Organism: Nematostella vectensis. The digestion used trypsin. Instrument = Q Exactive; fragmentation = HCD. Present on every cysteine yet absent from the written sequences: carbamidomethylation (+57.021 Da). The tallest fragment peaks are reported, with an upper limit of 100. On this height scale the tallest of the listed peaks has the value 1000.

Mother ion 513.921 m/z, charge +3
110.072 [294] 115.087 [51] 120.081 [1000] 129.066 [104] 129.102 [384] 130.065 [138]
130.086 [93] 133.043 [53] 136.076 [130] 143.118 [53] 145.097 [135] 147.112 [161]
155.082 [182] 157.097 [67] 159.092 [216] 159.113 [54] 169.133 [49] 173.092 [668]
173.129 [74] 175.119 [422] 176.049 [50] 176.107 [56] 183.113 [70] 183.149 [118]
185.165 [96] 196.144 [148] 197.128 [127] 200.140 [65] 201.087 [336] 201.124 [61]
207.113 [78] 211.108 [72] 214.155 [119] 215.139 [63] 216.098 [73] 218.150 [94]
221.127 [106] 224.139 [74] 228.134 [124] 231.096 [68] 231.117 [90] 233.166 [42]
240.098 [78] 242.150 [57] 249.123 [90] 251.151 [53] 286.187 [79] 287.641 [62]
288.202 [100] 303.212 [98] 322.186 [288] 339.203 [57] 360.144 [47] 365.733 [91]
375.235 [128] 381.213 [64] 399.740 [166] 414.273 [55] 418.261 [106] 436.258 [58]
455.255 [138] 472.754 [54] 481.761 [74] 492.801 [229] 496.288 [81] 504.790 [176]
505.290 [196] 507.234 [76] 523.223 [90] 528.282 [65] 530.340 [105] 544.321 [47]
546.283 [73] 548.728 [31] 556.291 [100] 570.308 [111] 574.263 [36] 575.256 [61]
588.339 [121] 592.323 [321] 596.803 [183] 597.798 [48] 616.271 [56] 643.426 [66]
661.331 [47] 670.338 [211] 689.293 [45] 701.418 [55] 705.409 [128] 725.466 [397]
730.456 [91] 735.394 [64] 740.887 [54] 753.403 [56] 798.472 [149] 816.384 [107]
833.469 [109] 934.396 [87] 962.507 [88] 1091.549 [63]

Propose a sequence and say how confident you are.
AEFTEEQISAMRK 0.99

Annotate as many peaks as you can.
120.081 -> imm(F); 129.102 -> y1-H2O; 130.086 -> y1-NH3; 147.112 -> y1; 173.092 -> a2; 201.087 -> b2; 286.187 -> y2-NH3; 303.212 -> y2; 472.754 -> y8-H2O++; 481.761 -> y8++; 505.290 -> y4; 546.283 -> y9++; 592.323 -> y5; 596.803 -> y10++; 661.331 -> y11-H2O++; 670.338 -> y11++; 705.409 -> y6; 833.469 -> y7; 962.507 -> y8; 1091.549 -> y9

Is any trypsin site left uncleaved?
1 missed, following R12.